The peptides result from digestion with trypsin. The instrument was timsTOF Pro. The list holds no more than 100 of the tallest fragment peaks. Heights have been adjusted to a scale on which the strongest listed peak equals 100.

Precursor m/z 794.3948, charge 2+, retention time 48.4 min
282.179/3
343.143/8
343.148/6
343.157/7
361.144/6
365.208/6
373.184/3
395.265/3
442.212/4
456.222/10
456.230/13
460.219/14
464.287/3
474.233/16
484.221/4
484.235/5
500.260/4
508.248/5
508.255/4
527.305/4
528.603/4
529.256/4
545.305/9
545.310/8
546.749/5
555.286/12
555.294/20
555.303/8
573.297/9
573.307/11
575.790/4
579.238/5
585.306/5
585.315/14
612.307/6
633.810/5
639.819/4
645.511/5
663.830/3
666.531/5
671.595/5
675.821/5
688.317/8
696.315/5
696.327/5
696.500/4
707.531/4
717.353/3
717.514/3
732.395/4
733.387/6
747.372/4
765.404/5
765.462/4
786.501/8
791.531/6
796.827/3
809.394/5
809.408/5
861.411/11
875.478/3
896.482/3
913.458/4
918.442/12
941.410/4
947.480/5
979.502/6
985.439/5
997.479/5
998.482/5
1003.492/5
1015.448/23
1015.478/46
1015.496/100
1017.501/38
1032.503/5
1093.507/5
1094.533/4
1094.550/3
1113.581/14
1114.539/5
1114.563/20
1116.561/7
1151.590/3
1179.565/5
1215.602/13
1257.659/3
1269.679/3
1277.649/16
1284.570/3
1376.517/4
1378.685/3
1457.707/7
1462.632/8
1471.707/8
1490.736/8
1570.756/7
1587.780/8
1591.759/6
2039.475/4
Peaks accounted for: 585.306 -> y6; 861.411 -> y8 +EF; 918.442 -> y9 +G; 1015.496 -> y10 +P; 508.248 -> y10^2; 1114.563 -> y11 +V; 1215.602 -> y12 +T; 688.317 -> y13^2 +C(+57.02); 373.184 -> b3 +VIC(+57.02); 474.233 -> b4 +T; 573.307 -> b5 +V; 1003.492 -> b9; 997.479 -> y10-H2O; 998.482 -> y10-NH3; 1471.707 -> y14-NH3; 456.230 -> b4-H2O; 555.294 -> b5-H2O; 545.310 -> a5; 1587.780 -> precursor
Match: VIC(+57.02)TVPGEFPGAGQR 99%
Mods: carbamidomethylation on C3
Elemental formula: C69H110N20O21S
Theoretical neutral mass: 1586.7875 Da
Precursor mass error: -7.8 ppm
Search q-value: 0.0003
Measured neutral mass: 1586.775 Da